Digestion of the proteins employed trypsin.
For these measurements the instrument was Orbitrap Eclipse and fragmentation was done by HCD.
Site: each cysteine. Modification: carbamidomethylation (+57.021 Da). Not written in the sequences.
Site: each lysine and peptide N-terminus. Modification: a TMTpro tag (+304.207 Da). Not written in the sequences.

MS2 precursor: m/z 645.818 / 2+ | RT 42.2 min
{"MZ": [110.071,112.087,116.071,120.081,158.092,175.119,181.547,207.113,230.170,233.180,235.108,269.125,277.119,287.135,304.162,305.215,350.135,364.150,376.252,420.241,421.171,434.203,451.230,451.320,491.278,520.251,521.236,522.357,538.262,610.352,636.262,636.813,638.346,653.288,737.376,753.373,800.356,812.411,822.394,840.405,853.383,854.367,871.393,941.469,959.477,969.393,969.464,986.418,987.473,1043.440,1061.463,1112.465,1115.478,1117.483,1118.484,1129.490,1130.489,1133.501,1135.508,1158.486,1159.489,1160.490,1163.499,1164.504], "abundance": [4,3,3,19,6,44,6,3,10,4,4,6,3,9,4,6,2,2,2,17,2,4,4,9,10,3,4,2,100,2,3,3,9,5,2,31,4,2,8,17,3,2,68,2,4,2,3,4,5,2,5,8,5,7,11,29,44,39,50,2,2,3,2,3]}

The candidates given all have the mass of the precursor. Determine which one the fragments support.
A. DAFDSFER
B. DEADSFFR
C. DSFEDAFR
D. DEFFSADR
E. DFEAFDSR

Option A.

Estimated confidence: high, 99%
Fragment assignments:
112.087 → imm. R-NH3
120.081 → imm. F
158.092 → y1-NH3+
175.119 → y1+
207.113 → internal SF-CO
235.108 → internal SF
277.119 → internal FE
287.135 → y2-NH3+
304.162 → y2+
305.215 → whole tag
350.135 → internal FDS
364.150 → internal SFE
420.241 → b1+
421.171 → internal AFDS
434.203 → y3-NH3+
451.230 → y3+
491.278 → b2+
520.251 → y4-H2O+
521.236 → y4-NH3+
538.262 → y4+
610.352 → a3+
636.262 → y5-NH3+
636.813 → precursor-H2O++
638.346 → b3+
653.288 → y5+
753.373 → b4+
800.356 → y6+
812.411 → a5+
822.394 → b5-H2O+
840.405 → b5+
853.383 → y7-H2O+
854.367 → y7-NH3+
871.393 → y7+
959.477 → a6+
969.464 → b6-H2O+
987.473 → b6+